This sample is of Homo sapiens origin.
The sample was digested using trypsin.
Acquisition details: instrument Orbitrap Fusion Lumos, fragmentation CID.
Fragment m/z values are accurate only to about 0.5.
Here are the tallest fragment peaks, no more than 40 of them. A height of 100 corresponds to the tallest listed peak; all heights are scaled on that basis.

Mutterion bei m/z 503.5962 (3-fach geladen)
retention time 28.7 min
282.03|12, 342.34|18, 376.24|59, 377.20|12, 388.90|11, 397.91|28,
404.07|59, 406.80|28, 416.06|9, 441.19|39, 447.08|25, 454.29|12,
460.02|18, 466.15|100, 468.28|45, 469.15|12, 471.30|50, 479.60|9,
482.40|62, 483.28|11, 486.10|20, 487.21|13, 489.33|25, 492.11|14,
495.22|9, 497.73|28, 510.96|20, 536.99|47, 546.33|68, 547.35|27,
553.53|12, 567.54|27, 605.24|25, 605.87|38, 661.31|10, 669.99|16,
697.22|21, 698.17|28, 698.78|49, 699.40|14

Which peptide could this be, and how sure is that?
IGEHMEEHGIK[TMT6plex] - confident, 99%

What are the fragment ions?
376.24  y1
489.33  y2
546.33  y3
342.34  y4 2+
406.80  y5 2+
536.99  y7 2+
605.24  y8 2+
404.07  y8 3+
669.99  y9 2+
698.78  y10 2+
466.15  y10 3+
697.22  b6
482.40  b8 2+
510.96  b9 2+
567.54  b10 2+
282.03  b3-H2O
471.30  y6 2+ or y2-H2O
497.73  precursor-H2O 3+
377.20  y1 isotope
547.35  y3 isotope

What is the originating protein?
Thioredoxin reductase 1, cytoplasmic (TXNRD1, Q16881), residues 386 to 396.

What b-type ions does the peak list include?
b6, b8, b9 and b10.